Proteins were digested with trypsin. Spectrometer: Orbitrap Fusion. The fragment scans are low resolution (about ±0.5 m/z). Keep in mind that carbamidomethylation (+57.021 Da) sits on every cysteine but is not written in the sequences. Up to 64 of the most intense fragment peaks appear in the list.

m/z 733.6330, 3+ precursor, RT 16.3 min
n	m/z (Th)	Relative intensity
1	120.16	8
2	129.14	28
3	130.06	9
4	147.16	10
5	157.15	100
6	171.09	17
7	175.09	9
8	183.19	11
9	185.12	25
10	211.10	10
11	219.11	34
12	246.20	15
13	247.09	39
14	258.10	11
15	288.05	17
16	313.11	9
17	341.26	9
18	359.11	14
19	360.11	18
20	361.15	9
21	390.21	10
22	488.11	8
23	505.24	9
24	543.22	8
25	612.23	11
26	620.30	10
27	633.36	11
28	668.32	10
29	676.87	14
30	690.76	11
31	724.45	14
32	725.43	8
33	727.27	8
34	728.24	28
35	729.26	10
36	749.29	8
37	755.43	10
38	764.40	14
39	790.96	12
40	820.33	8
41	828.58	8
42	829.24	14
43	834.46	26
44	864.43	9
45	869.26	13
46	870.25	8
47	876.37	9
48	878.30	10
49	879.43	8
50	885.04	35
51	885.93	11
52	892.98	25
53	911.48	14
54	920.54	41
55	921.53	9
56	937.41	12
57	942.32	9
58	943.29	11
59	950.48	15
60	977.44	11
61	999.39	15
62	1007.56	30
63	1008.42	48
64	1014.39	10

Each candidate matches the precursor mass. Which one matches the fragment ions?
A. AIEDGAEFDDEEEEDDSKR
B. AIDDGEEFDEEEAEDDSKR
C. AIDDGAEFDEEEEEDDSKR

C, i.e. AIDDGAEFDEEEEEDDSKR.

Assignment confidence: 0.99
Ion assignments: y1 at 175.09, y3 at 390.21, y4 at 505.24, y5 at 620.30, y6 at 749.29, y7 at 878.30, y8 at 1007.56, y10^2+ at 633.36, y11^2+ at 690.76, y12^2+ at 764.40, y14^2+ at 864.43, y15^2+ at 892.98, y16^2+ at 950.48, b2 at 185.12, b6 at 543.22, a2 or y1-18 at 157.15, Imm-F at 120.16